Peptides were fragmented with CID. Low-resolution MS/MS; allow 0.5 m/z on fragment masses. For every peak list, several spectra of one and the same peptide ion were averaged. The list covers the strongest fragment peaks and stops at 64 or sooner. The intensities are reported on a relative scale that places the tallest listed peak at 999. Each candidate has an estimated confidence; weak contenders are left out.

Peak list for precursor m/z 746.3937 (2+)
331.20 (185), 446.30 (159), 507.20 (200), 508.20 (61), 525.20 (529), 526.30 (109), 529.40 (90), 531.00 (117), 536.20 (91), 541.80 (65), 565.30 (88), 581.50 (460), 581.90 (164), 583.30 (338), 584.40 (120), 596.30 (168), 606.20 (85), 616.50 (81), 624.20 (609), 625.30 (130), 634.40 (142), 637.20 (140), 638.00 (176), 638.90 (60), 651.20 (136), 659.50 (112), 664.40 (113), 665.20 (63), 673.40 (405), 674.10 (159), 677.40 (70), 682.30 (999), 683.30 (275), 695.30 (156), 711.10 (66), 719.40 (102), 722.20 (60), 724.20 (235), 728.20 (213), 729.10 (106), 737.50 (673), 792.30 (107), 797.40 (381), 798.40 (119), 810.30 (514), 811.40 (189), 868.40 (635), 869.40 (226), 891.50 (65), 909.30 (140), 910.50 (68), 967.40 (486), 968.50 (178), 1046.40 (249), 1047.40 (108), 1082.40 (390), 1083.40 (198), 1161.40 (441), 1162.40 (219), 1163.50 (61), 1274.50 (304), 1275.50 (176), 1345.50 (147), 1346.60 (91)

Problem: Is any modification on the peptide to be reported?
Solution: Yes, the peptide bears cyclisation to pyroglutamate on Q1.

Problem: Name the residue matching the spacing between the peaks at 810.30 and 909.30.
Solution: The gap amounts to 99.00; the matching residue is valine (V) at residue mass 99.07.

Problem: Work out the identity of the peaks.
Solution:
331.20: y3 +IAK
583.30: y5 +HD
682.30: y6 +V
797.40: y7 +D
868.40: y8 +A
967.40: y9 +V
1082.40: y10 +D
541.80: y10(2+)
634.40: y12(2+) +GK
525.20: b5
624.20: b6 +V
695.30: b7 +A
810.30: b8 +D
909.30: b9 +V
1046.40: b10 +H
1161.40: b11 +D
1274.50: b12 +I
1345.50: b13 +A
673.40: b13(2+)
565.30: y5-H2O
507.20: b5-H2O
606.20: b6-H2O
677.40: b7-H2O
792.30: b8-H2O
891.50: b9-H2O
596.30: a6
737.50: precursor-H2O(2+)
526.30: b5 13C
584.40: y5 13C
625.30: b6 13C
683.30: y6 13C
798.40: y7 13C
811.40: b8 13C
869.40: y8 13C
968.50: y9 13C
1047.40: b10 13C
1083.40: y10 13C
1162.40: b11 13C
1275.50: b12 13C
1346.60: b13 13C

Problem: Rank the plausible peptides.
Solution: Q[-17.0265]LGKDVADVHDIAK
Probability correct: 99%